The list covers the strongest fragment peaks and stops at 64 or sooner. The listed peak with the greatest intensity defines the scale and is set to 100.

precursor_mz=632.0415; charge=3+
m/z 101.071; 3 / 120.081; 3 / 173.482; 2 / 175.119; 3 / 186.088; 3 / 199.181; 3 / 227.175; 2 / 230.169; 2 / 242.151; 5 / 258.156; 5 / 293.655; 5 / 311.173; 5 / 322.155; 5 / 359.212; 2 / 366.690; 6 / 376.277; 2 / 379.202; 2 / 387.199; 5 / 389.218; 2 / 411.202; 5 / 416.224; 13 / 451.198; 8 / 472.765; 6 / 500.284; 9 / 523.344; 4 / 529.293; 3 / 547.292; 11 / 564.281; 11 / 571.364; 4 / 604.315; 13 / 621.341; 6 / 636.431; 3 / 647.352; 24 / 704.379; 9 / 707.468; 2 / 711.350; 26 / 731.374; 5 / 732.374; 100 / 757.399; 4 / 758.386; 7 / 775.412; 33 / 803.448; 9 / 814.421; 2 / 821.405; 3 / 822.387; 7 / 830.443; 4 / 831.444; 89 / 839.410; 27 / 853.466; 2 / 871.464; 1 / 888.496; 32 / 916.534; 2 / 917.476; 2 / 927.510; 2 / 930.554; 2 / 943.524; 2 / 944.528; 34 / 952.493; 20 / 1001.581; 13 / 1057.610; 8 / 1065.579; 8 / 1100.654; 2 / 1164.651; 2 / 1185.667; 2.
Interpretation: [TMT6plex]-EVLPYVEQALFK[TMT6plex]
Confidence: 90%
Could also be: none
PTMs: a TMT 6/10/11-plex tag on the N-terminus and a TMT 6/10/11-plex tag on K12; Formula: C85[13C]8H146N16[15N]2O23; Calculated mass: 1893.1017 Da; Explained intensity: 4%; Bond coverage: 7 of 11; Order not fixed by the main ion series: V2-L3, P4-V6, E7-Q8
Annotated peaks: 101.071: Q immonium, 120.081: F immonium, 230.169: intact tag, 359.212: b1, 376.277: y1, 523.344: y2, 571.364: b3, 636.431: y3, 707.468: y4, 930.554: b6
Another precursor seems to contribute: [TMT6plex]-ESTGQVLLQFLEM[Oxidation]R (3+), giving 175.119: y1, 322.155: y2, 451.198: y3, 547.292: b3, 564.281: y4, 604.315: b4, 711.350: y5, 732.374: b5, 831.444: b6, 839.410: y6, 944.528: b7, 952.493: y7, 1057.610: b8, 1065.579: y8, 1164.651: y9, 1185.667: b9

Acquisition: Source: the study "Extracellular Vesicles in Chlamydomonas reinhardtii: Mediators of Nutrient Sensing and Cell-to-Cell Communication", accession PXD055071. Organism: Chlamydomonas reinhardtii. Digested with trypsin. Instrument = Orbitrap Fusion; fragmentation = HCD.